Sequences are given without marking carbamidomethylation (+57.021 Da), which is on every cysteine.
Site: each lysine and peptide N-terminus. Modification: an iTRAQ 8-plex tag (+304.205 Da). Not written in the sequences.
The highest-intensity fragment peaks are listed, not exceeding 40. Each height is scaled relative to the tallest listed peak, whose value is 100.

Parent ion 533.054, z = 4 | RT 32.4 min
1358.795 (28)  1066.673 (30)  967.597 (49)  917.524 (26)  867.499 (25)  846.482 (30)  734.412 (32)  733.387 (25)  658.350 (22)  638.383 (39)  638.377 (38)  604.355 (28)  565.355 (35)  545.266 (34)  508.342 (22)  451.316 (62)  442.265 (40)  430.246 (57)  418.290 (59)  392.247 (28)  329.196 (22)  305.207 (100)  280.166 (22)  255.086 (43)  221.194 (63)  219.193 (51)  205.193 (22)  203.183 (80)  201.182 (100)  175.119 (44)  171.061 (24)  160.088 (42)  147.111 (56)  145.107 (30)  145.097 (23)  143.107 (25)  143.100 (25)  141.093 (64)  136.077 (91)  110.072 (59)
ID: TKEVYELLDTPGR
Estimated confidence: very high
Calculated monoisotopic mass: 2128.1989 Da | Bond coverage: 8 of 12 | Species: Mus musculus | Neutral mass: 2128.187 Da | Order not fixed by the main ion series: T1-E3, Y5-E6, P11-G12
Matched peaks:
| m/z | ion |
|---|---|
| 136.077 | Y immonium |
| 430.246 | y4 |
| 967.597 | b3 |
| 175.119 | y1 |
| 545.266 | y5 |
| 1066.673 | b4 |
| 1358.795 | b6 |
| 329.196 | y3 |
| 658.350 | y6 |

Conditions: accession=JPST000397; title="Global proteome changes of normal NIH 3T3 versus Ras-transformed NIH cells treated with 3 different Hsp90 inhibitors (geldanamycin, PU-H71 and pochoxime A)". This sample is of Mus musculus origin. The sample: material: cultured fibroblast cells; time: 24 h treatment; medium: DMEM with 10% fetal bovine serum; mixed in run: normal NIH-3T3 and Ras-transformed NIH-3T3 cells treated with vehicle (DMSO), geldanamycin, PU-H71 or pochoxime A. Digest: trypsin. Note that the instrument was TripleTOF 5600.